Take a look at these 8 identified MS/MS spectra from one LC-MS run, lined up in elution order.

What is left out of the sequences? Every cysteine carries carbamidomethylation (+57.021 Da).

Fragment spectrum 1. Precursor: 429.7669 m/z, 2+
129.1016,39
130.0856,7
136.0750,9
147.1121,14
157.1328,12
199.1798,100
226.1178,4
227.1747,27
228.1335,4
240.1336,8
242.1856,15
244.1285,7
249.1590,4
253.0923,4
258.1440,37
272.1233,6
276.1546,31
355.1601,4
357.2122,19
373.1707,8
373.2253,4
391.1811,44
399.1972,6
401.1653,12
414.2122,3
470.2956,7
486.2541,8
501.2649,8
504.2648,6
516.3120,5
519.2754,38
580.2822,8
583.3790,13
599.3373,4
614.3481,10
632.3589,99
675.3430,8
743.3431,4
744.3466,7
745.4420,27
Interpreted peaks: [(147.1121, "y1"), (276.1546, "y2"), (391.1811, "y3"), (519.2754, "y4"), (632.3589, "y5"), (745.4420, "y6"), (373.2253, "y6++"), (227.1747, "b2"), (583.3790, "b5"), (129.1016, "y1-H2O"), (130.0856, "y1-NH3"), (258.1440, "y2-H2O"), (373.1707, "y3-H2O"), (501.2649, "y4-H2O"), (614.3481, "y5-H2O"), (199.1798, "a2"), (242.1856, "internal IK"), (244.1285, "internal KD"), (357.2122, "internal IKD"), (470.2956, "internal IIKD"), (486.2541, "internal IKDE")]
Likeliest peptide: LIIKDEK
Match probability: 99%
Precursor error: -3.5 ppm | From protein: AsmA family protein (Fjoh_1716, A5FJ68) | Position in protein: 571-577

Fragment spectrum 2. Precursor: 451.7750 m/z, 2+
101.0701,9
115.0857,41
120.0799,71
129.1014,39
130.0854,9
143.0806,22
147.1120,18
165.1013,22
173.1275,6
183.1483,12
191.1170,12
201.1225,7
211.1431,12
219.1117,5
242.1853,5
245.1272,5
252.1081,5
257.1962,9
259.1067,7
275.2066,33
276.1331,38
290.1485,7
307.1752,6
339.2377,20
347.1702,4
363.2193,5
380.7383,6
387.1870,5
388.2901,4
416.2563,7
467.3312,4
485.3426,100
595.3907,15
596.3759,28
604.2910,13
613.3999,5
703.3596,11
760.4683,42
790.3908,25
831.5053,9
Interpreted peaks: [(147.1120, "y1"), (275.2066, "y2"), (388.2901, "y3"), (485.3426, "y4"), (613.3999, "y5"), (760.4683, "y6"), (380.7383, "y6++"), (831.5053, "y7"), (416.2563, "y7++"), (143.0806, "b2"), (290.1485, "b3"), (129.1014, "y1-H2O"), (130.0854, "y1-NH3"), (257.1962, "y2-H2O"), (467.3312, "y4-H2O"), (596.3759, "y5-NH3"), (115.0857, "a2"), (183.1483, "internal PI-CO"), (191.1170, "internal AF-CO"), (211.1431, "internal PI"), (219.1117, "internal AF"), (242.1853, "internal IK"), (276.1331, "internal FQ"), (339.2377, "internal PIK"), (347.1702, "internal AFQ"), (101.0701, "Imm-Q"), (120.0799, "Imm-F")]
Likeliest peptide: AAFQPIKK
Match probability: 99%
Precursor error: -3.4 ppm | From protein: Dihydroxy-acid dehydratase (ilvD, A5FEX8) | Position in protein: 528-535

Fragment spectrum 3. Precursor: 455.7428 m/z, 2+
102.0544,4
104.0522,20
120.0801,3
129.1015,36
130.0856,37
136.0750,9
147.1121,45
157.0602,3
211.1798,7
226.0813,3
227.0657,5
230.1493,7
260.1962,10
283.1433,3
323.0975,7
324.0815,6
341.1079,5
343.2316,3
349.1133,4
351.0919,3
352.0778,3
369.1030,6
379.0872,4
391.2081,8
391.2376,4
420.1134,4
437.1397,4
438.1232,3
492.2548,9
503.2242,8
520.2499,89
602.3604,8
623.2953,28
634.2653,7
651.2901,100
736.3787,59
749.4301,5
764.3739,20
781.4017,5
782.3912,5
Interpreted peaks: [(147.1121, "y1"), (260.1962, "y2"), (391.2376, "y3"), (391.2081, "b3"), (520.2499, "b4"), (651.2901, "b5"), (764.3739, "b6"), (129.1015, "y1-H2O"), (130.0856, "y1-NH3"), (503.2242, "b4-NH3"), (634.2653, "b5-NH3"), (492.2548, "a4"), (623.2953, "a5"), (736.3787, "a6"), (102.0544, "Imm-E"), (104.0522, "Imm-M"), (120.0801, "Imm-F")]
Likeliest peptide: RSFEMIK
Match probability: 95%
Precursor error: -3.5 ppm | From protein: Heat shock protein Hsp90 (Fjoh_0260, A5FND0) | Position in protein: 621-627

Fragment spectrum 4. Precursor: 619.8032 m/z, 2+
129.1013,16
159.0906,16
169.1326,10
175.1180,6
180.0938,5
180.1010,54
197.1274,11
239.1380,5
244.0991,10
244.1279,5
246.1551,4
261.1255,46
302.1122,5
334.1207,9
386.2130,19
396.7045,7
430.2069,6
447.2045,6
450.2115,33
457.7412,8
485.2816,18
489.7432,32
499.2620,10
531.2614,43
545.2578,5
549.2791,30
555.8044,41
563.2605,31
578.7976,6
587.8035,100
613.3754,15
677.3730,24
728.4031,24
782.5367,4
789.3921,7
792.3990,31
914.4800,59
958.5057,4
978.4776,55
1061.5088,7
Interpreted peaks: [(175.1180, "y1"), (246.1551, "y2"), (450.2115, "y4"), (549.2791, "y5"), (677.3730, "y6"), (792.3990, "y7"), (396.7045, "y7++"), (978.4776, "y8"), (489.7432, "y8++"), (563.2605, "y9++"), (261.1255, "b2"), (447.2045, "b3"), (789.3921, "b6"), (386.2130, "y4-CH4SO"), (485.2816, "y5-CH4SO"), (613.3754, "y6-CH4SO"), (728.4031, "y7-CH4SO"), (914.4800, "y8-CH4SO"), (457.7412, "y8-CH4SO++"), (1061.5088, "y9-CH4SO"), (531.2614, "y9-CH4SO++"), (197.1274, "b2-CH4SO"), (587.8035, "precursor-CH4SO++"), (430.2069, "internal WDK"), (159.0906, "Imm-W")]
Likeliest peptide: IM[Oxidation]WDKVGM[Oxidation]AR
Match probability: 99%
Precursor error: -2.3 ppm | From protein: succinate dehydrogenase (Fjoh_0676, A5FM52) | Position in protein: 537-546

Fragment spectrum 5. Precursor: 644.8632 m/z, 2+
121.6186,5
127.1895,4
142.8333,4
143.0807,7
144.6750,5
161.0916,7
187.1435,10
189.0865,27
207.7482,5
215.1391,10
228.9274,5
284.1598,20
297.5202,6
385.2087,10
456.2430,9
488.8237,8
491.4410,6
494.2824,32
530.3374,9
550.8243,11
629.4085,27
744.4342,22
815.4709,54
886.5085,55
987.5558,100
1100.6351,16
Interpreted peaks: [(530.3374, "y4"), (629.4085, "y5"), (744.4342, "y6"), (815.4709, "y7"), (886.5085, "y8"), (987.5558, "y9"), (494.2824, "y9++"), (1100.6351, "y10"), (550.8243, "y10++"), (189.0865, "b2"), (284.1598, "b3-H2O"), (385.2087, "b4-H2O"), (456.2430, "b5-H2O"), (161.0916, "a2"), (143.0807, "internal AA"), (187.1435, "internal TI-CO"), (215.1391, "internal TI")]
Likeliest peptide: STITAADVNKLR
Match probability: 99%
Precursor error: -2.2 ppm | From protein: Elongation factor Ts (tsf, A5FJI4) | Position in protein: 2-13

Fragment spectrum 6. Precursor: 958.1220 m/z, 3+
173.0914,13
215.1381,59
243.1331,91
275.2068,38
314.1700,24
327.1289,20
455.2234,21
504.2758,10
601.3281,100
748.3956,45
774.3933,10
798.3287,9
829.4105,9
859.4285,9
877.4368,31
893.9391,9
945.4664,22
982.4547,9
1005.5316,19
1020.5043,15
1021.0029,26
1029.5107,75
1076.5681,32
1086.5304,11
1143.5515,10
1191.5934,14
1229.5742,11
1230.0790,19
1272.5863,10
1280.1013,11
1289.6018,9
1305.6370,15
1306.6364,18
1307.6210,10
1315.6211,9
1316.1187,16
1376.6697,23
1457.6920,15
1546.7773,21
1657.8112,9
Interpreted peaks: [(275.2068, "y2"), (504.2758, "y5"), (601.3281, "y6"), (748.3956, "y7"), (877.4368, "y8"), (1005.5316, "y9"), (1076.5681, "y10"), (1191.5934, "y11"), (1305.6370, "y12"), (1376.6697, "y13"), (1546.7773, "y15"), (945.4664, "y18++"), (1029.5107, "y20++"), (1086.5304, "y21++"), (1143.5515, "y22++"), (1229.5742, "y24++"), (1280.1013, "y25++"), (1315.6211, "y26++"), (243.1331, "b2"), (314.1700, "b3"), (859.4285, "y8-H2O"), (1657.8112, "y16-NH3"), (829.4105, "y16-NH3++"), (1020.5043, "y20-H2O++"), (1021.0029, "y20-NH3++"), (798.3287, "b8-NH3"), (215.1381, "a2"), (173.0914, "internal AT"), (327.1289, "internal PGGD"), (455.2234, "internal PGGDK"), (1230.0790, "y24++ M+1"), (1306.6364, "y12 M+1"), (1316.1187, "y26++ M+1")]
Likeliest peptide: LEATGDNNPASQQGLANDAKEFPGGDKK
Match probability: 99%
Precursor error: -6.7 ppm | From protein: RagB/SusD domain protein (Fjoh_2712, A5FGD1) | Position in protein: 303-330

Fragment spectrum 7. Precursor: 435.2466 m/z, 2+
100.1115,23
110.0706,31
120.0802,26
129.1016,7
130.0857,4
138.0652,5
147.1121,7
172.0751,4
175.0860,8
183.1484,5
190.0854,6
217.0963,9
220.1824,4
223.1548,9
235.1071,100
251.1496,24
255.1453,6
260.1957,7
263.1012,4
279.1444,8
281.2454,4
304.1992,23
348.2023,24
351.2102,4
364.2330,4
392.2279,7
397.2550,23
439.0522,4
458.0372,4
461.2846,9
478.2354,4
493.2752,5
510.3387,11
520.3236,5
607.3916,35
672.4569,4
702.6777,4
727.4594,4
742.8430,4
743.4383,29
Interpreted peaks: [(147.1121, "y1"), (260.1957, "y2"), (397.2550, "y3"), (510.3387, "y4"), (607.3916, "y5"), (304.1992, "y5++"), (263.1012, "b2"), (129.1016, "y1-H2O"), (130.0857, "y1-NH3"), (235.1071, "a2"), (223.1548, "internal IH-CO"), (251.1496, "internal IH"), (348.2023, "internal PIH"), (364.2330, "internal IHI"), (461.2846, "internal PIHI"), (110.0706, "Imm-H"), (120.0802, "Imm-F")]
Likeliest peptide: DFPIHIK
Match probability: 98%
Precursor error: -2.3 ppm | From protein: Alanine racemase (Fjoh_1318, A5FKC2) | Position in protein: 577-583

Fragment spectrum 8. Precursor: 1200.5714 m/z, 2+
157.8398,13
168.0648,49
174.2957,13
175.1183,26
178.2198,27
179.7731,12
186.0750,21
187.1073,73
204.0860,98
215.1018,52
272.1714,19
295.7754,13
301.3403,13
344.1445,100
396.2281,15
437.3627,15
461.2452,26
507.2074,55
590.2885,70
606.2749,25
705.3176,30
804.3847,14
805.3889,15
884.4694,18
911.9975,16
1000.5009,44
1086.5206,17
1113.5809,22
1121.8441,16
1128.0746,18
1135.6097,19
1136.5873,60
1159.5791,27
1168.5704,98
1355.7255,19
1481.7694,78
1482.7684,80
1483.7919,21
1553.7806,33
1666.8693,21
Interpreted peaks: [(175.1183, "y1"), (461.2452, "y4"), (590.2885, "y5"), (705.3176, "y6"), (804.3847, "y7"), (215.1018, "b2"), (344.1445, "b3"), (507.2074, "b4"), (606.2749, "b5"), (1000.5009, "y9-CH4SO"), (1113.5809, "y10-CH4SO"), (1159.5791, "y10-H2O"), (1355.7255, "y12-CH4SO"), (187.1073, "a2"), (1168.5704, "precursor-CH4SO++")]
Likeliest peptide: DVEYVIM[Oxidation]DNKIM[Oxidation]IVDEQTGR
Match probability: 90%
Precursor error: -2.8 ppm | From protein: Protein translocase subunit SecA (secA, A5F9W6) | Position in protein: 503-522

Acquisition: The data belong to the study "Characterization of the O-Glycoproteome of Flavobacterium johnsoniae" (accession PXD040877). Sample: Flavobacterium johnsoniae UW101. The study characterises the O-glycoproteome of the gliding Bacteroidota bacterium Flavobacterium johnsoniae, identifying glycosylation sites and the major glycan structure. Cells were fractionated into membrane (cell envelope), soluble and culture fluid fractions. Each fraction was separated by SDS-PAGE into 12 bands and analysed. Sample conditions: strain: UW101; extract: SDS-PAGE gel bands, trypsin digest. The digestion used trypsin. Acquisition instrument: Orbitrap Fusion Lumos.